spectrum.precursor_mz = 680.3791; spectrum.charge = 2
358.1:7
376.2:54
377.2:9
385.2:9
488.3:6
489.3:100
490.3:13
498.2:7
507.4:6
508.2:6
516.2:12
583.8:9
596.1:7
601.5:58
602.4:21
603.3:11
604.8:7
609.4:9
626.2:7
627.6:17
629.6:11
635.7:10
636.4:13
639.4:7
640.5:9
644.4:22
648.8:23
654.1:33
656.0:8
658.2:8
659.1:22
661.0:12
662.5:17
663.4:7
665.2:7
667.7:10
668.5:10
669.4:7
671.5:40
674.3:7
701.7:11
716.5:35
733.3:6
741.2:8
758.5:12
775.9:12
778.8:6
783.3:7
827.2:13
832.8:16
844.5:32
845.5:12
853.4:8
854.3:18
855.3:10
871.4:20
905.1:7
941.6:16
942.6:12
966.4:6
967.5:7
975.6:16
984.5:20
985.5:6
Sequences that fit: {"TGPEMQNILK(tmt)": "99%"}
Precursor mass error: +0.4 ppm
Intensity explained: 52%
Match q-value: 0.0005
From protein: Multiple inositol polyphosphate phosphatase 1 (MINPP1, Q9UNW1)
Organism: Homo sapiens
Neutral mass: 1358.744 Da
Residues whose order the peaks leave open: T1-G2, P3-E4, N7-I8
Assignments:
358.1:7 unassigned
376.2:54 y1
377.2:9 y1 isotope
385.2:9 b4
488.3:6 unassigned
489.3:100 y2
490.3:13 y2 isotope
498.2:7 b5-H2O
507.4:6 unassigned
508.2:6 unassigned
516.2:12 b5
583.8:9 unassigned
596.1:7 unassigned
601.5:58 y8++
602.4:21 unassigned
603.3:11 unassigned
604.8:7 unassigned
609.4:9 unassigned
626.2:7 b6-H2O
627.6:17 unassigned
629.6:11 unassigned
635.7:10 unassigned
636.4:13 unassigned
639.4:7 unassigned
640.5:9 unassigned
644.4:22 unassigned
648.8:23 unassigned
654.1:33 unassigned
656.0:8 unassigned
658.2:8 unassigned
659.1:22 unassigned
661.0:12 unassigned
662.5:17 unassigned
663.4:7 unassigned
665.2:7 unassigned
667.7:10 unassigned
668.5:10 unassigned
669.4:7 unassigned
671.5:40 precursor-H2O++
674.3:7 unassigned
701.7:11 unassigned
716.5:35 y4
733.3:6 unassigned
741.2:8 b7-NH3
758.5:12 unassigned
775.9:12 unassigned
778.8:6 unassigned
783.3:7 unassigned
827.2:13 unassigned
832.8:16 unassigned
844.5:32 y5
845.5:12 y5 isotope
853.4:8 b8-H2O
854.3:18 b8-NH3
855.3:10 b8-NH3 isotope
871.4:20 b8
905.1:7 unassigned
941.6:16 unassigned
942.6:12 unassigned
966.4:6 b9-H2O
967.5:7 b9-NH3
975.6:16 y6
984.5:20 b9
985.5:6 b9 isotope

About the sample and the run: Species: Homo sapiens. Experimental condition: strain: SH-SY5Y; material: cell lysate; extract: streptavidin enrichment of probe-labelled proteins. The digesting enzyme was trypsin. The mass spectrometer used was Orbitrap Fusion Lumos, with CID as the fragmentation method. Expect fragment mass errors of up to 0.5 m/z.